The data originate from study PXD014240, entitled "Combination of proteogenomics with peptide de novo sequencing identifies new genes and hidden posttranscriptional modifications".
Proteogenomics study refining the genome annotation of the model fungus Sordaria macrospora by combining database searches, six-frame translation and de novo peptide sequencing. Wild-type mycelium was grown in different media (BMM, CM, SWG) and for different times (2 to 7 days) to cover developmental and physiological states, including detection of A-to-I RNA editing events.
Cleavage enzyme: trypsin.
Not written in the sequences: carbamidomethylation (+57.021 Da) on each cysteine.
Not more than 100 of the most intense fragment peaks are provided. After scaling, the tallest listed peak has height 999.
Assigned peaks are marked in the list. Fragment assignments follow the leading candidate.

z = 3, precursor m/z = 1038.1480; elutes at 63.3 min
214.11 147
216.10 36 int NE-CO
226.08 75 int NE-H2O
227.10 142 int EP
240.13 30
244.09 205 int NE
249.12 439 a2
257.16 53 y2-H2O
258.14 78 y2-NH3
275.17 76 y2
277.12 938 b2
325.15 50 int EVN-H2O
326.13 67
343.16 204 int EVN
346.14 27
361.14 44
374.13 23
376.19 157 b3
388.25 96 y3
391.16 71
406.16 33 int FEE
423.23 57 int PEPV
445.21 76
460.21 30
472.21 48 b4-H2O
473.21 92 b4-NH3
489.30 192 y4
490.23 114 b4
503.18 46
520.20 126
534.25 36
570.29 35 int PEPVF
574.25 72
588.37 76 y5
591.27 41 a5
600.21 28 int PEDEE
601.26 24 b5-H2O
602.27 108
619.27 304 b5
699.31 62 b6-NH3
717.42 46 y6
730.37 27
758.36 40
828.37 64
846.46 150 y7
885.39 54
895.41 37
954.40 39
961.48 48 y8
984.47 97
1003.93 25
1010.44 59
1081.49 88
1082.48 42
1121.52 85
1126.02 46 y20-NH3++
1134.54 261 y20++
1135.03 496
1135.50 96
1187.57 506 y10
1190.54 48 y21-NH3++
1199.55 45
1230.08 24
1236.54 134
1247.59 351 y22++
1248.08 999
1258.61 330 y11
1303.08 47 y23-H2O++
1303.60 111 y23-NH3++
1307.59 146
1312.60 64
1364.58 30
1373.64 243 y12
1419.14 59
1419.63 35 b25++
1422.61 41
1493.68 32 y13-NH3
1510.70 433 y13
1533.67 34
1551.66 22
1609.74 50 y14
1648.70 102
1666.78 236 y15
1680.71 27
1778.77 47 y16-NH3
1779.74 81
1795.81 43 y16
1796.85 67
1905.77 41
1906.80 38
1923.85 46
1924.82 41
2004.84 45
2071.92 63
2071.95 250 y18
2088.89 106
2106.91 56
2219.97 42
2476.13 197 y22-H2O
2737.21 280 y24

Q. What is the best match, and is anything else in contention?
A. {"FEVNEPEPVFEEGVHDAPEDEEVTLQK": "confident"}

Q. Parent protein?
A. Hyaluronan/mRNA-binding protein domain-containing protein (SMACR_05573, A0A8S8ZAA4), residues 92 to 118.